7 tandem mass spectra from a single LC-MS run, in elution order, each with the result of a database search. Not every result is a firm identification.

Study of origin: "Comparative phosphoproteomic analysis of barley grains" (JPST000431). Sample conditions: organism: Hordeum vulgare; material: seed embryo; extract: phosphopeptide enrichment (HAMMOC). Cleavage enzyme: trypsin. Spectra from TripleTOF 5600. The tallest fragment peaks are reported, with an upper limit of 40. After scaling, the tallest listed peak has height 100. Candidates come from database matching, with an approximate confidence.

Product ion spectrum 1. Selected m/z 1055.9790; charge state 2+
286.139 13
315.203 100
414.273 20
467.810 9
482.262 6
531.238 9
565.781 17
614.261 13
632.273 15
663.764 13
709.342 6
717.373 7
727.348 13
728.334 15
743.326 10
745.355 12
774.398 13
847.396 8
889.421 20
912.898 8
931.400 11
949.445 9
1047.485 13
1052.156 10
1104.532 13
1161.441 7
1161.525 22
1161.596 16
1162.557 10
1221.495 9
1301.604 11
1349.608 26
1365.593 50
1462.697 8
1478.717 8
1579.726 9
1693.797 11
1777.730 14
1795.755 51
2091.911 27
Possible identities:
1. DAVMNTIGM(+15.99)GGGTN(+0.98)GSTDVPAK via the M+1 peak (confidence 90%)
Theoretical neutral mass: 2108.9354 Da
Explained intensity: 70%
Neutral mass: 2109.943 Da (M+1 peak)
Order not shown by the fragments: D1-V3, G8-M9, G12-T13, S16-D18, P20-K22
Peak labels:
315.203  y3
414.273  y4
717.373  y7
774.398  y8
889.421  y9
1047.485  y11
1104.532  y12
1161.525  y13
1365.593  y15
1579.726  y17
1693.797  y18
847.396  y18 2+
912.898  y19 2+
286.139  b3
632.273  b6
745.355  b7
1795.755  b19
1301.604  y15-CH4SO
614.261  b6-H2O
727.348  b7-H2O
728.334  b7-NH3
931.400  b9-H2O
1777.730  b19-H2O

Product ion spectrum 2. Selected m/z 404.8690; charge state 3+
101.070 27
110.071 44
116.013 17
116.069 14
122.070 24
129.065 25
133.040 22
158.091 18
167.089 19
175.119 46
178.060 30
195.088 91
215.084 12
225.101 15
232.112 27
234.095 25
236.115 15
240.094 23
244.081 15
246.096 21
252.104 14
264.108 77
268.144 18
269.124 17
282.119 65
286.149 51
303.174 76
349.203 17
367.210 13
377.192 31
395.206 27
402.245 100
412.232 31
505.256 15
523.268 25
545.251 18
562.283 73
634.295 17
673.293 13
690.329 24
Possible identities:
1. GHSLQQC(+57.02)VQR (confidence 99%)
Theoretical neutral mass: 1211.5829 Da
Explained intensity: 67%
Neutral mass: 1211.585 Da
Termini: one end was not made by the enzyme
Order not shown by the fragments: G1-H2
Peak labels:
175.119  y1
303.174  y2
402.245  y3
562.283  y4
690.329  y5
195.088  b2
282.119  b3
395.206  b4
523.268  b5
158.091  y1-NH3
286.149  y2-NH3
545.251  y4-NH3
264.108  b3-H2O
377.192  b4-H2O
505.256  b5-H2O
634.295  b6-NH3
367.210  a4
101.070  imm Q
110.071  imm H

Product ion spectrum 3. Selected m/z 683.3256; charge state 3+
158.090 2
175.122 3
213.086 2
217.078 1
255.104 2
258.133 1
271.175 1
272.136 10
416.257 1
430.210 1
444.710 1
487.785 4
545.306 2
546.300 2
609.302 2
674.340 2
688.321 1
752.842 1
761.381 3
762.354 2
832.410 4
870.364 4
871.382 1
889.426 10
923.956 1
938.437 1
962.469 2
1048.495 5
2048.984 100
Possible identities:
1. RN(+0.98)SRGEGEISEASEEQIR (confidence 60%)
2. R(+0.98)NSRGEGEISEASEEQIR (confidence 30%)
These differ only in where the modification sits.
Neutral mass: 2046.955 Da
Peak labels (first sequence):
175.122  y1
416.257  y3
545.306  y4
674.340  y5
761.381  y6
832.410  y7
1048.495  y9
272.136  b2
258.133  b4 2+
158.090  y1-NH3
271.175  y2-NH3
255.104  b2-NH3
870.364  b8-NH3

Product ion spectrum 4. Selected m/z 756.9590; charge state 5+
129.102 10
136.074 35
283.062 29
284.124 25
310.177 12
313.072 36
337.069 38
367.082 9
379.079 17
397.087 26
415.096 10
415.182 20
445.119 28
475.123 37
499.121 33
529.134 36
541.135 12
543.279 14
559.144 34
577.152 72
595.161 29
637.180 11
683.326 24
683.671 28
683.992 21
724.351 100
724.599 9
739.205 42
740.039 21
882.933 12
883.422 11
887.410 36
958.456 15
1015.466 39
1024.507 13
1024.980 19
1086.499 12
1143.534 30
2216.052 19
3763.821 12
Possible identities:
1. HGTAHTGPHGHHRPAAAAPADPAYTGTGAGAYPTTDKY (confidence 90%)
Theoretical neutral mass: 3779.7578 Da
Explained intensity: 39%
Neutral mass: 3779.759 Da
Termini: one end was not made by the enzyme
Order not shown by the fragments: H1-A18, P19-D21, P22-A23, Y24-T27, P33-D36, K37-Y38
Peak labels:
310.177  y2
724.351  y6
887.410  y7
958.456  y8
1015.466  y9
1086.499  y10
1143.534  y11
882.933  b18 2+
1024.507  b21 2+
683.326  b21 3+
2216.052  b23
284.124  internal PAD
415.182  internal PTTD
543.279  internal PTTDK
136.074  imm Y

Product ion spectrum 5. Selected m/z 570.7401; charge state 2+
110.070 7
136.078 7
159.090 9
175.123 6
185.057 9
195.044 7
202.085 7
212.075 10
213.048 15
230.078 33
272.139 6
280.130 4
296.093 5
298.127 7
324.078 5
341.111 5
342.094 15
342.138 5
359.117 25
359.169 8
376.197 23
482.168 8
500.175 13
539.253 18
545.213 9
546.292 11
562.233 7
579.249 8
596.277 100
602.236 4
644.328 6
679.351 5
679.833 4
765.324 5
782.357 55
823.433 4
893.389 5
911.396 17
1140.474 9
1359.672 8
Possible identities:
1. DNEWGYSNR (confidence 99%)
Theoretical neutral mass: 1139.4632 Da
Explained intensity: 73%
Neutral mass: 1139.466 Da
Termini: one end was not made by the enzyme
Order not shown by the fragments: D1-N2, S7-R9
Peak labels:
376.197  y3
539.253  y4
596.277  y5
782.357  y6
911.396  y7
230.078  b2
359.117  b3
272.139  y2-NH3
359.169  y3-NH3
579.249  y5-NH3
765.324  y6-NH3
893.389  y7-H2O
213.048  b2-NH3
341.111  b3-H2O
342.094  b3-NH3
202.085  a2
562.233  parent-NH3 2+
1140.474  parent
136.078  imm Y
159.090  imm W

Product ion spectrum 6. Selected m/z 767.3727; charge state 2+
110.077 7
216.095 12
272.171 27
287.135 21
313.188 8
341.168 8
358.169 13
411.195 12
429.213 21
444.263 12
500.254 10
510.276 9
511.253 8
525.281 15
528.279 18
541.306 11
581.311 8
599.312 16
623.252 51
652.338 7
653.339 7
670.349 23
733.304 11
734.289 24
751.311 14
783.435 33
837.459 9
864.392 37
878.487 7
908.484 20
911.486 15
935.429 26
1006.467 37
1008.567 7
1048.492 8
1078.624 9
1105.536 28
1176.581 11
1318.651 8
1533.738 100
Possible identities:
1. SQAAAVAAIQPSS(+79.97)PR (confidence 90%)
2. SQAAAVAAIQPS(+79.97)SPR (confidence 10%)
These differ only in where the modification sits.
Theoretical neutral mass: 1532.7348 Da
Explained intensity: 88%
Neutral mass: 1532.731 Da
Termini: one end was not made by the enzyme
Order not shown by the fragments: S1-Q2, P11-S13, P14-R15
Peak labels (first sequence):
272.171  y2
623.252  y5
751.311  y6
864.392  y7
935.429  y8
1006.467  y9
1105.536  y10
1176.581  y11
1318.651  y13
216.095  b2
287.135  b3
358.169  b4
429.213  b5
528.279  b6
599.312  b7
670.349  b8
783.435  b9
911.486  b10
525.281  y5-H3PO4
653.339  y6-H3PO4
733.304  y6-H2O
734.289  y6-NH3
837.459  y8-H3PO4
908.484  y9-H3PO4
411.195  b5-H2O
511.253  b6-NH3
581.311  b7-H2O
652.338  b8-H2O
1533.738  parent
313.188  internal AIQ

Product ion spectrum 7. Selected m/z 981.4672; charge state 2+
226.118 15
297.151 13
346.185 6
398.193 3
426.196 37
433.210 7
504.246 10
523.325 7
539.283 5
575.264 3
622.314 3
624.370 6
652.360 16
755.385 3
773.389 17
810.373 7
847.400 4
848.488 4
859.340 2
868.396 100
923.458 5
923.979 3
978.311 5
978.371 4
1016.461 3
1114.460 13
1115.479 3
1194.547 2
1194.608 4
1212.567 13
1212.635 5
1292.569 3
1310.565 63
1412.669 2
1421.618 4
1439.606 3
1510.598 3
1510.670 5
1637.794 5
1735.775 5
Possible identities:
1. ILPQAEPVSSS(+79.97)PTAASGNR (confidence 85%)
2. ILPQAEPVSS(+79.97)SPTAASGNR (confidence 10%)
3. ILPQAEPVS(+79.97)SSPTAASGNR (confidence 5%)
These differ only in where the modification sits.
Theoretical neutral mass: 1960.9255 Da
Explained intensity: 80%
Neutral mass: 1960.920 Da
Termini: one end was not made by the enzyme
Order not shown by the fragments: P3-Q4, P7-V8, S9-S11, P12-A14, G17-R19
Peak labels (first sequence):
346.185  y3
433.210  y4
504.246  y5
773.389  y8
1114.460  y11
1310.565  y13
1439.606  y14
1510.670  y15
1735.775  y17
868.396  y17 2+
523.325  b5
652.360  b6
848.488  b8
755.385  y8-H2O
1016.461  y11-H3PO4
1292.569  y13-H2O
1421.618  y14-H2O
1412.669  y15-H3PO4
1637.794  y17-H3PO4
624.370  a6
226.118  internal PQ
426.196  internal PQAE